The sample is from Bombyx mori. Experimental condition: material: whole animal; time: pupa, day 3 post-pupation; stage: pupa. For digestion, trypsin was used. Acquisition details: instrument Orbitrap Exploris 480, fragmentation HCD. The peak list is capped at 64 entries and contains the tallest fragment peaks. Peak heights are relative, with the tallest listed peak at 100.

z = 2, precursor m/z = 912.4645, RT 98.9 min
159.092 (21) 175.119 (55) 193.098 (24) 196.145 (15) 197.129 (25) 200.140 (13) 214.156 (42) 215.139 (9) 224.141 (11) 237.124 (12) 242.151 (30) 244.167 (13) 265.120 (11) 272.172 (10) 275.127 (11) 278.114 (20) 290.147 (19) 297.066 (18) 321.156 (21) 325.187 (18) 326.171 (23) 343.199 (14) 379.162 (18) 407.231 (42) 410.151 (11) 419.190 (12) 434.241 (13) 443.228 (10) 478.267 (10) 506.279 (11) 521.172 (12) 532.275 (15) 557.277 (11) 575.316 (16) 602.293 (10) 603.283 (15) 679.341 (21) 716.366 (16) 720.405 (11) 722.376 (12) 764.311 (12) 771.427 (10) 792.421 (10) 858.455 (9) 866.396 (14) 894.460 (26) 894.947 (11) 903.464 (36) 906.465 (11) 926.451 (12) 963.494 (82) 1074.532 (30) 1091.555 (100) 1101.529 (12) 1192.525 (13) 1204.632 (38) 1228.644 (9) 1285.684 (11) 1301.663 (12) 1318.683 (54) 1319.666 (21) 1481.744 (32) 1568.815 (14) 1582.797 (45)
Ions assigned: 175.119: y1 +R, 290.147: y2 +D, 419.190: y3 +E, 532.275: y4 +L, 679.341: y5 +F, 792.421: y6 +L, 906.465: y7 +N, 963.494: y8 +G, 1091.555: y9 +Q, 1204.632: y10 +I, 1318.683: y11 +N, 1481.744: y12 +Y, 1582.797: y13 +T, 242.151: b2 +QL, 343.199: b3 +T, 1074.532: y9-NH3, 1301.663: y11-NH3, 224.141: b2-H2O, 325.187: b3-H2O, 326.171: b3-NH3, 602.293: b5-H2O, 603.283: b5-NH3, 716.366: b6-NH3, 214.156: a2, 903.464: precursor-H2O 2+, 197.129: internal LT-H2O, 215.139: internal LT, 237.124: internal TY-CO, 265.120: internal TY, 278.114: internal YN, 379.162: internal TYN
Peptide: QLTYNIQGNLFLEDR
Estimated confidence: very likely, 90%
PTMs: none | Elemental formula: C81H126N22O26 | Monoisotopic mass: 1822.9214 Da | Precursor error: -3.8 ppm | Explained intensity: 64% | Cleavages seen: 13 of 14 | Observed mass: 1822.914 Da | Order taken from the database: Q1-L2